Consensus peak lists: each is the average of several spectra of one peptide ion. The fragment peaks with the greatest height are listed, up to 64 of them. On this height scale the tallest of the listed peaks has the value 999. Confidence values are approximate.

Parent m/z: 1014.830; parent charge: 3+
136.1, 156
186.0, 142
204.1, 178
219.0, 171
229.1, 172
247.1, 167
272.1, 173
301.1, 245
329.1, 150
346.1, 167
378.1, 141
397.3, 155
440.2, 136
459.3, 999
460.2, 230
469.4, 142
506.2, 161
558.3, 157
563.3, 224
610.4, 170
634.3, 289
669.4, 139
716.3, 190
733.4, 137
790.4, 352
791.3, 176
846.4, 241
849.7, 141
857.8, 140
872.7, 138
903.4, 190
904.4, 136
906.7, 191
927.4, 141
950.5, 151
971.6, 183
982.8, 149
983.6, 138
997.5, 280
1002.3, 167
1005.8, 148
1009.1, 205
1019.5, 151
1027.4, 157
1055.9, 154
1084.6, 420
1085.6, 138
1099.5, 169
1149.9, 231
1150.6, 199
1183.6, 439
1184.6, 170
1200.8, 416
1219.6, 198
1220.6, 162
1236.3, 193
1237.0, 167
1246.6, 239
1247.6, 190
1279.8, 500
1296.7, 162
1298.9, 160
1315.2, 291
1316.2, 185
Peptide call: LDGQASATTSGLENGHQEPFVIGVAGGASSGK (confident)
Elemental formula: C128H204N38O48
Intensity explained: 45%
Fragment annotation:
* 204.1 = y2
* 229.1 = b2
* 378.1 = y4
* 506.2 = y6
* 563.3 = y7
* 634.3 = y8
* 716.3 = y9-NH3 or a8
* 733.4 = y9
* 790.4 = y10
* 791.3 = y10+i
* 849.7 = y18^2
* 903.4 = y11
* 904.4 = y11+i
* 906.7 = y19^2
* 1009.1 = precursor-H2O^3
* 1027.4 = y21^2
* 1055.9 = y22^2
* 1084.6 = b12-H2O
* 1085.6 = b12-H2O+i
* 1099.5 = y23^2
* 1150.6 = y24^2
* 1200.8 = y25^2
* 1236.3 = y26^2
* 1246.6 = y14
* 1247.6 = y14+i
* 1279.8 = y27^2
* 1315.2 = y28^2

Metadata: Sample from Zea mays. The experiment used HCD for fragmentation. Expect fragment mass errors of up to 0.5 m/z.